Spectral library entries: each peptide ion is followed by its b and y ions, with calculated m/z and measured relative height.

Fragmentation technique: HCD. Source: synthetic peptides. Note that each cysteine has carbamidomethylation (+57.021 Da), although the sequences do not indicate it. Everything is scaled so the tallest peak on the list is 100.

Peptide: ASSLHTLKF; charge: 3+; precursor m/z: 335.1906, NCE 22
mz 159.076; height 12; assignment b2+
mz 166.086; height 27; assignment y1+
mz 294.181; height 10; assignment y2+
mz 323.190; height 24; assignment y5++
mz 379.732; height 11; assignment y6++
mz 407.265; height 2; assignment y3+
mz 419.743; height 1; assignment b8++
mz 423.248; height 51; assignment y7++
mz 466.764; height 100; assignment y8++
mz 508.313; height 9; assignment y4+
mz 645.372; height 18; assignment y5+
mz 758.456; height 3; assignment y6+
mz 845.488; height 1; assignment y7+

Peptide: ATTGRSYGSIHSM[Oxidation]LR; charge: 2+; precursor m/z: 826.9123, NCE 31
mz 173.092; height 9; assignment b2+
mz 175.119; height 100; assignment y1+
mz 288.203; height 23; assignment y2+
mz 487.262; height 41; assignment b5+
mz 522.270; height 14; assignment y4+
mz 566.281; height 20; assignment b11++
mz 609.797; height 30; assignment b12++
mz 659.329; height 21; assignment y5+
mz 683.314; height 17; assignment b13++
mz 881.411; height 15; assignment b9+
mz 916.467; height 18; assignment y8+
mz 994.495; height 30; assignment b10+
mz 1131.554; height 20; assignment b11+
mz 1166.562; height 28; assignment y10+

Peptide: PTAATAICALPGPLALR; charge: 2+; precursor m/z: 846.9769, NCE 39
mz 175.119; height 87; assignment y1+
mz 199.108; height 53; assignment b2+
mz 270.145; height 59; assignment b3+
mz 288.203; height 12; assignment y2+
mz 341.182; height 33; assignment b4+
mz 442.230; height 9; assignment b5+
mz 513.267; height 13; assignment b6+
mz 569.377; height 7; assignment y5+
mz 626.398; height 8; assignment y6+
mz 723.451; height 100; assignment y7+
mz 836.535; height 21; assignment y8+
mz 907.572; height 33; assignment y9+
mz 1067.603; height 66; assignment y10+
mz 1180.687; height 47; assignment y11+
mz 1251.724; height 38; assignment y12+
mz 1352.772; height 28; assignment y13+
mz 1423.809; height 12; assignment y14+
mz 1494.846; height 9; assignment y15+

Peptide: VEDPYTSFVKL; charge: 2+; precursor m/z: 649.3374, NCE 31
mz 132.102; height 6; assignment y1+
mz 229.118; height 89; assignment b2+
mz 260.197; height 45; assignment y2+
mz 344.145; height 49; assignment b3+
mz 359.265; height 10; assignment y3+
mz 429.242; height 1; assignment y7++
mz 441.198; height 2; assignment b4+
mz 477.768; height 40; assignment y8++
mz 506.334; height 11; assignment y4+
mz 535.282; height 7; assignment y9++
mz 593.366; height 23; assignment y5+
mz 694.413; height 31; assignment y6+
mz 705.309; height 2; assignment b6+
mz 792.341; height 6; assignment b7+
mz 857.477; height 22; assignment y7+
mz 939.409; height 9; assignment b8+
mz 954.529; height 100; assignment y8+
mz 1069.556; height 61; assignment y9+
mz 1166.573; height 1; assignment b10+
mz 1198.599; height 16; assignment y10+

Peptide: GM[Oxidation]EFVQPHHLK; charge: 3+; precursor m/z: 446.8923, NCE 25
mz 147.113; height 25; assignment y1+
mz 205.064; height 31; assignment b2+
mz 260.197; height 10; assignment y2+
mz 316.187; height 11; assignment y5++
mz 334.107; height 7; assignment b3+
mz 380.217; height 9; assignment y6++
mz 397.256; height 8; assignment y3+
mz 429.751; height 13; assignment y7++
mz 503.285; height 43; assignment y8++
mz 567.806; height 100; assignment y9++
mz 631.367; height 61; assignment y5+
mz 759.426; height 5; assignment y6+
mz 858.494; height 9; assignment y7+

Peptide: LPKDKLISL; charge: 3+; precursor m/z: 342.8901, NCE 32
mz 132.102; height 100; assignment y1+
mz 211.144; height 25; assignment b2+
mz 219.134; height 63; assignment y2+
mz 291.684; height 13; assignment b5++
mz 339.239; height 9; assignment b3+
mz 348.226; height 16; assignment b6++
mz 454.266; height 15; assignment b4+
mz 582.361; height 45; assignment b5+
mz 688.424; height 8; assignment y6+
mz 695.445; height 37; assignment b6+
mz 816.519; height 11; assignment y7+

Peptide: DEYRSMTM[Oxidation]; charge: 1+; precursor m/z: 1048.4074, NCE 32
mz 245.077; height 39; assignment b2+
mz 267.101; height 19; assignment y2+
mz 408.140; height 27; assignment b3+
mz 564.241; height 100; assignment b4+
mz 782.314; height 24; assignment b6+
mz 804.338; height 70; assignment y6+
mz 883.361; height 69; assignment b7+
mz 933.380; height 46; assignment y7+